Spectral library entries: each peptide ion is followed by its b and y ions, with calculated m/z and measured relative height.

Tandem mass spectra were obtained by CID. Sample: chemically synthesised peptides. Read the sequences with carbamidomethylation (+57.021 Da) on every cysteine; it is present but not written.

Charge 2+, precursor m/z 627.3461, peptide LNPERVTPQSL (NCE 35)
• 1035.558,50 [b9+]
• 1026.558,370 [y9+]
• 810.447,559 [b7+]
• 709.399,90 [b6+]
• 644.361,10 [y6+]
• 610.331,40 [b5+]
• 570.804,40 [y10++]
• 561.799,180 [b10++]
• 545.293,90 [y5+]
• 518.283,120 [b9++]
• 513.783,999 [y9++]
• 444.245,490 [y4+]
• 228.134,70 [b2+]
• 219.134,20 [y2+]

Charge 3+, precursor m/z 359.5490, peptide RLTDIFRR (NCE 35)
• 599.351,10 [b5+]
• 486.267,380 [b4+]
• 478.288,20 [y3+]
• 460.769,120 [y7++]
• 451.764,30 [b7++]
• 404.227,10 [y6++]
• 353.703,70 [y5++]
• 331.220,10 [y2+]
• 296.190,999 [y4++]
• 175.119,70 [y1+]

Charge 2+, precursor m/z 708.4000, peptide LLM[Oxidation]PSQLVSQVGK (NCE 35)
• 1269.687,10 [b12+]
• 1212.666,70 [b11+]
• 1189.625,70 [y11+]
• 1113.597,20 [b10+]
• 1042.589,999 [y10+]
• 985.539,10 [b9+]
• 945.536,20 [y9+]
• 898.507,90 [b8+]
• 858.504,20 [y8+]
• 799.438,30 [b7+]
• 730.446,50 [y7+]
• 686.354,30 [b6+]
• 651.858,40 [y12++]
• 617.362,60 [y6+]
• 595.316,829 [y11++]
• 521.798,20 [y10++]
• 518.293,150 [y5+]
• 431.261,10 [y4+]
• 374.211,110 [b3+]
• 303.203,20 [y3+]
• 227.175,10 [b2+]